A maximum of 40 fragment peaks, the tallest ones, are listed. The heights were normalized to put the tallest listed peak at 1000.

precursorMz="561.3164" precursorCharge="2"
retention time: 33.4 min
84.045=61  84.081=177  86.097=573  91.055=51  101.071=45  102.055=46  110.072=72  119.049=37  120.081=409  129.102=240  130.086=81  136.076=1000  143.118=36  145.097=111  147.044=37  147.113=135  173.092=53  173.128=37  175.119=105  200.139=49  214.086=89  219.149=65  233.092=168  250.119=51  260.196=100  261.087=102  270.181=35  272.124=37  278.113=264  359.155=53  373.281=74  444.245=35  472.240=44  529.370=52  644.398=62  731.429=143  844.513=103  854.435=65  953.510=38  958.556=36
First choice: YNLSDGVLLK
Confidence in the match: very high, 99%
Chemical formula: C51H84N12O16
Precursor mass error: +4.8 ppm
Share of listed intensity explained: 67%
Backbone bonds with an ion: 8 of 9
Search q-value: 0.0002
From protein: Probable nicotinate-nucleotide pyrophosphorylase [carboxylating] (nadC, A0AAQ2UAS2)
Position in protein: 168-177
Precursor neutral mass: 1120.618 Da
Residues the ladder does not order: G6-V7
Ions assigned:
ion	m/z
immonium Y	136.076
immonium L/I	86.097
b2	278.113
y1-H2O	129.102
immonium K-NH3	84.081
y7	731.429
y1	147.113
y8	844.513
b2-NH3	261.087
y2	260.196
y1-NH3	130.086
y3	373.281
y6	644.398
internal SDGV	359.155
y5	529.370
a2	250.119
internal DGV	272.124
y9	958.556
internal GVL	270.181

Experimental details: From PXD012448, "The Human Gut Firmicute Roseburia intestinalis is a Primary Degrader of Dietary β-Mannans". Sample species: Roseburia intestinalis L1-82. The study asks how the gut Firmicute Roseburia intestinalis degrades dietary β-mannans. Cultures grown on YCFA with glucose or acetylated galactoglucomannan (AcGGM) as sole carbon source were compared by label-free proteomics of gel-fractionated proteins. Recorded for this sample: strain: L1-82; genome: PRJNA30005; medium: YCFA with 0.5% acetylated galactoglucomannan; time: mid-exponential phase. Digestion of the proteins employed trypsin. Fragment spectra were generated by HCD and measured on Q Exactive.